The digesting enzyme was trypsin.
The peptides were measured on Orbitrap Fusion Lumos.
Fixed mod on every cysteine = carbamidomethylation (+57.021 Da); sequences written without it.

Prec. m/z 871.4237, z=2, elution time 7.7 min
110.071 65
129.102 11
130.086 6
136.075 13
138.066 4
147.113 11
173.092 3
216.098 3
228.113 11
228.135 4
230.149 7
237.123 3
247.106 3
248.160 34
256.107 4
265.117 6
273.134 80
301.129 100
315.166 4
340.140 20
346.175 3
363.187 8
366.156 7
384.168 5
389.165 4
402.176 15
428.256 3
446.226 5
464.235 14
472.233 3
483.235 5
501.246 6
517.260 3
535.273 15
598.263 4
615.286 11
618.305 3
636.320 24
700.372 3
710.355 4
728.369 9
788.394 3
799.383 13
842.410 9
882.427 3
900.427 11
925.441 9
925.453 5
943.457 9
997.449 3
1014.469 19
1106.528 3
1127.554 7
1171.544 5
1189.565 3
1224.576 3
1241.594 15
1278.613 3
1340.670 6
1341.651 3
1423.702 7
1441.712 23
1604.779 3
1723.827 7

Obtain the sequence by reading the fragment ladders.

In neutral form, the 2+ precursor at m/z 871.4237 has a mass of 1740.833 Da.

In the y series, reading runs from the C-terminus and begins at water plus a proton (19.018):
y1 147.113: +128.095 = K
y2 248.160: +101.047 = T
y3 363.187: +115.027 = D
y4 464.235: +101.048 = T
y5 535.273: +71.038 = A
y6 636.320: +101.047 = T
y7 799.383: +163.063 = Y
y8 900.427: +101.044 = T
y9 1014.469: +114.042 = N
y10 1127.554: +113.085 = L/I
y11 1241.594: +114.040 = N
y12 1340.670: +99.076 = V
y13 1441.712: +101.042 = T
y14 1604.779: +163.067 = Y
MH+ exceeds the last y ion by 137.06, corresponding to H

b ions: N-terminus first, starting mass one proton (1.007):
b2 301.129: +300.122 = possibly H + Y, or N + W
b3 402.176: +101.047 = T
b4 501.246: +99.070 = V
b5 615.286: +114.040 = N
b6 728.369: +113.083 = L/I
b7 842.410: +114.041 = N
b8 943.457: +101.047 = T
b9 1106.528: +163.071 = Y
b11 1278.613: +172.085 = possibly A + T

Spectrum assigned to HYTVNLNTYTATDTK (calc. 1740.832 Da). These steps cannot tell L from I.

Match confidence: almost certain
Peak assignments:
| m/z | ion |
|---|---|
| 147.11 | y1+ |
| 248.16 | y2+ |
| 363.19 | y3+ |
| 464.24 | y4+ |
| 535.27 | y5+ |
| 636.32 | y6+ |
| 799.38 | y7+ |
| 900.43 | y8+ |
| 1014.47 | y9+ |
| 1127.55 | y10+ |
| 1241.59 | y11+ |
| 1340.67 | y12+ |
| 1441.71 | y13+ |
| 1604.78 | y14+ |
| 301.13 | b2+ |
| 402.18 | b3+ |
| 501.25 | b4+ |
| 615.29 | b5+ |
| 728.37 | b6+ |
| 842.41 | b7+ |
| 943.46 | b8+ |
| 472.23 | b8++ |
| 1106.53 | b9+ |
| 1278.61 | b11+ |
| 129.10 | y1-H2O+ |
| 130.09 | y1-NH3+ |
| 230.15 | y2-H2O+ |
| 446.23 | y4-H2O+ |
| 517.26 | y5-H2O+ |
| 618.31 | y6-H2O+ |
| 882.43 | y8-H2O+ |
| 997.45 | y9-NH3+ |
| 1224.58 | y11-NH3+ |
| 1423.70 | y13-H2O+ |
| 384.17 | b3-H2O+ |
| 483.24 | b4-H2O+ |
| 598.26 | b5-NH3+ |
| 710.36 | b6-H2O+ |
| 925.45 | b8-H2O+ |
| 1189.57 | b10-H2O+ |
| 273.13 | a2+ |
| 700.37 | a6+ |
| 173.09 | int TA |
| 216.10 | int NT |
| 228.14 | int NL |
| 237.12 | int YT-CO |
| 247.11 | int YT-H2O |
| 265.12 | int YT |
| 315.17 | int TVN |
| 389.17 | int TATD |
| 110.07 | imm(H) |
| 136.08 | imm(Y) |